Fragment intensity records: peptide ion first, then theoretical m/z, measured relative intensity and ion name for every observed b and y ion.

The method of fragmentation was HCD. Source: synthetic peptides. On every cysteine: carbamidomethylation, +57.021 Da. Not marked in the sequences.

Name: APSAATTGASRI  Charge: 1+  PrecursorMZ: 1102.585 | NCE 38
m/z = 169.097 | relInt = 24 | annotation = b2
m/z = 256.129 | relInt = 79 | annotation = b3
m/z = 288.203 | relInt = 11 | annotation = y2
m/z = 327.166 | relInt = 100 | annotation = b4
m/z = 375.235 | relInt = 9 | annotation = y3
m/z = 398.203 | relInt = 39 | annotation = b5
m/z = 446.272 | relInt = 10 | annotation = y4
m/z = 499.251 | relInt = 17 | annotation = b6
m/z = 503.294 | relInt = 23 | annotation = y5
m/z = 600.299 | relInt = 6 | annotation = b7
m/z = 604.341 | relInt = 15 | annotation = y6
m/z = 657.320 | relInt = 12 | annotation = b8
m/z = 705.389 | relInt = 6 | annotation = y7
m/z = 728.357 | relInt = 12 | annotation = b9
m/z = 776.426 | relInt = 8 | annotation = y8
m/z = 815.389 | relInt = 4 | annotation = b10
m/z = 847.463 | relInt = 10 | annotation = y9
m/z = 934.495 | relInt = 7 | annotation = y10
m/z = 971.490 | relInt = 49 | annotation = b11
m/z = 1031.548 | relInt = 5 | annotation = y11

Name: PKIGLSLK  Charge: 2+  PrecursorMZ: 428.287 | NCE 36
m/z = 147.113 | relInt = 60 | annotation = y1
m/z = 226.155 | relInt = 54 | annotation = b2
m/z = 260.197 | relInt = 32 | annotation = y2
m/z = 339.239 | relInt = 20 | annotation = b3
m/z = 347.229 | relInt = 48 | annotation = y3
m/z = 379.760 | relInt = 7 | annotation = y7²⁺
m/z = 460.313 | relInt = 11 | annotation = y4
m/z = 517.334 | relInt = 67 | annotation = y5
m/z = 596.377 | relInt = 10 | annotation = b6
m/z = 630.419 | relInt = 100 | annotation = y6
m/z = 758.513 | relInt = 46 | annotation = y7

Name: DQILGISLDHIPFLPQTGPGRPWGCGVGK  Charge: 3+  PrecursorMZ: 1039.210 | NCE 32
m/z = 147.113 | relInt = 8 | annotation = y1
m/z = 204.134 | relInt = 14 | annotation = y2
m/z = 244.093 | relInt = 100 | annotation = b2
m/z = 303.203 | relInt = 3 | annotation = y3
m/z = 357.177 | relInt = 54 | annotation = b3
m/z = 360.224 | relInt = 4 | annotation = y4
m/z = 470.261 | relInt = 7 | annotation = b4
m/z = 527.282 | relInt = 15 | annotation = b5
m/z = 577.276 | relInt = 6 | annotation = y6
m/z = 585.795 | relInt = 2 | annotation = y11²⁺
m/z = 614.306 | relInt = 5 | annotation = y12²⁺
m/z = 640.366 | relInt = 7 | annotation = b6
m/z = 664.830 | relInt = 6 | annotation = y13²⁺
m/z = 727.398 | relInt = 3 | annotation = b7
m/z = 777.386 | relInt = 35 | annotation = y15²⁺
m/z = 833.928 | relInt = 5 | annotation = y16²⁺
m/z = 860.408 | relInt = 13 | annotation = y8
m/z = 955.988 | relInt = 39 | annotation = y18²⁺
m/z = 1012.530 | relInt = 8 | annotation = y19²⁺
m/z = 1081.060 | relInt = 9 | annotation = y20²⁺
m/z = 1092.568 | relInt = 13 | annotation = b10
m/z = 1138.573 | relInt = 5 | annotation = y21²⁺
m/z = 1170.584 | relInt = 7 | annotation = y11
m/z = 1195.115 | relInt = 7 | annotation = y22²⁺
m/z = 1205.652 | relInt = 20 | annotation = b11
m/z = 1227.605 | relInt = 9 | annotation = y12
m/z = 1238.631 | relInt = 19 | annotation = y23²⁺
m/z = 1323.684 | relInt = 18 | annotation = y25²⁺
m/z = 1328.653 | relInt = 11 | annotation = y13
m/z = 1380.226 | relInt = 7 | annotation = y26²⁺
m/z = 1553.764 | relInt = 21 | annotation = y15
m/z = 1910.969 | relInt = 11 | annotation = y18

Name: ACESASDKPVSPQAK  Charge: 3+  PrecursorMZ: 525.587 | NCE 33
m/z = 147.113 | relInt = 7 | annotation = y1
m/z = 218.150 | relInt = 10 | annotation = y2
m/z = 232.075 | relInt = 41 | annotation = b2
m/z = 361.118 | relInt = 7 | annotation = b3
m/z = 363.711 | relInt = 19 | annotation = y7²⁺
m/z = 427.758 | relInt = 9 | annotation = y8²⁺
m/z = 443.261 | relInt = 20 | annotation = y4
m/z = 448.150 | relInt = 3 | annotation = b4
m/z = 485.272 | relInt = 1 | annotation = y9²⁺
m/z = 528.788 | relInt = 17 | annotation = y10²⁺
m/z = 530.293 | relInt = 22 | annotation = y5
m/z = 564.306 | relInt = 12 | annotation = y11²⁺
m/z = 607.822 | relInt = 59 | annotation = y12²⁺
m/z = 629.362 | relInt = 7 | annotation = y6
m/z = 672.344 | relInt = 100 | annotation = y13²⁺
m/z = 726.414 | relInt = 67 | annotation = y7
m/z = 752.359 | relInt = 20 | annotation = y14²⁺
m/z = 854.509 | relInt = 7 | annotation = y8
m/z = 969.536 | relInt = 3 | annotation = y9
m/z = 1056.568 | relInt = 4 | annotation = y10

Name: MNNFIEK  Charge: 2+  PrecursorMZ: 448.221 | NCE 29
m/z = 147.113 | relInt = 33 | annotation = y1
m/z = 246.091 | relInt = 22 | annotation = b2
m/z = 276.155 | relInt = 26 | annotation = y2
m/z = 360.134 | relInt = 9 | annotation = b3
m/z = 389.239 | relInt = 20 | annotation = y3
m/z = 507.202 | relInt = 8 | annotation = b4
m/z = 536.308 | relInt = 17 | annotation = y4
m/z = 650.351 | relInt = 43 | annotation = y5
m/z = 764.394 | relInt = 100 | annotation = y6

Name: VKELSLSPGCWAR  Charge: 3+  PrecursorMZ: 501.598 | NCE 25
m/z = 175.119 | relInt = 3 | annotation = y1
m/z = 228.171 | relInt = 2 | annotation = b2
m/z = 246.156 | relInt = 2 | annotation = y2
m/z = 296.637 | relInt = 1 | annotation = y4²⁺
m/z = 335.710 | relInt = 1 | annotation = b6²⁺
m/z = 357.213 | relInt = 1 | annotation = b3
m/z = 373.674 | relInt = 100 | annotation = y6²⁺
m/z = 379.226 | relInt = 7 | annotation = b7²⁺
m/z = 417.190 | relInt = 18 | annotation = y7²⁺
m/z = 427.753 | relInt = 1 | annotation = b8²⁺
m/z = 432.235 | relInt = 8 | annotation = y3
m/z = 470.297 | relInt = 2 | annotation = b4
m/z = 557.329 | relInt = 7 | annotation = b5
m/z = 592.266 | relInt = 9 | annotation = y4
m/z = 629.318 | relInt = 1 | annotation = b11²⁺
m/z = 649.287 | relInt = 20 | annotation = y5
m/z = 670.413 | relInt = 12 | annotation = b6
m/z = 702.359 | relInt = 2 | annotation = y12²⁺
m/z = 746.340 | relInt = 55 | annotation = y6
m/z = 757.445 | relInt = 17 | annotation = b7
m/z = 833.372 | relInt = 6 | annotation = y7